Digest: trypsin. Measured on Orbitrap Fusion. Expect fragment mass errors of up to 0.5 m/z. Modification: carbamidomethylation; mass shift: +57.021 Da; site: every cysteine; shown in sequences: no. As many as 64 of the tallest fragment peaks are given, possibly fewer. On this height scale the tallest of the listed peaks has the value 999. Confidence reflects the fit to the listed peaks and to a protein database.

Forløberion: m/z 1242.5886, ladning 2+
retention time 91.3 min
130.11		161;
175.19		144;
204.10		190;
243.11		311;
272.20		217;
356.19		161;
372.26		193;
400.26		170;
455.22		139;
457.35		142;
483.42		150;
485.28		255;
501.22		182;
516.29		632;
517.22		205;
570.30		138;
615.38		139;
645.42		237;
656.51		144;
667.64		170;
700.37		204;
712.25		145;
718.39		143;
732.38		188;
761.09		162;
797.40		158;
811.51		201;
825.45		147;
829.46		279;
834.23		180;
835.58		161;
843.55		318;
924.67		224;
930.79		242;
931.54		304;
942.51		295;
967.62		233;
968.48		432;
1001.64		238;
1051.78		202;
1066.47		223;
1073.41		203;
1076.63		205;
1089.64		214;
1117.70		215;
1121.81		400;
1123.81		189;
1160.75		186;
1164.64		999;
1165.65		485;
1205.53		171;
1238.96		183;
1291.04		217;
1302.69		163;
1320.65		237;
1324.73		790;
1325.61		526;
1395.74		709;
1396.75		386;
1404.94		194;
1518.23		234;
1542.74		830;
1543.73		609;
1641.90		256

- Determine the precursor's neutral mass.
  From (m/z − 1.00728) × 2 we get 2483.163 Da.

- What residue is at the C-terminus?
  The residue is arginine (R).

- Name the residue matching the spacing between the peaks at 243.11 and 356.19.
  The separation is 113.08, consistent with leucine or isoleucine (L/I) at residue mass 113.08.

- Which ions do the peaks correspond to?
  - 175.19: y1
- 243.11: b2
- 356.19: b3
- 457.35: a4
- 485.28: b4
- 516.29: y4
- 517.22: y4 isotope
- 645.42: y5
- 825.45: b7-H2O
- 843.55: b7
- 924.67: b8-H2O
- 942.51: b8
- 968.48: y7
- 1089.64: b9
- 1121.81: y18^2+
- 1160.75: b10
- 1164.64: y9
- 1165.65: y9 isotope
- 1302.69: b11-H2O
- 1320.65: b11
- 1324.73: y10
- 1325.61: y10 isotope
- 1395.74: y11
- 1396.75: y11 isotope
- 1542.74: y12
- 1543.73: y12 isotope
- 1641.90: y13

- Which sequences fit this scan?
  1. IEIEETQVFACPVCYEPLMR (confident, 99%)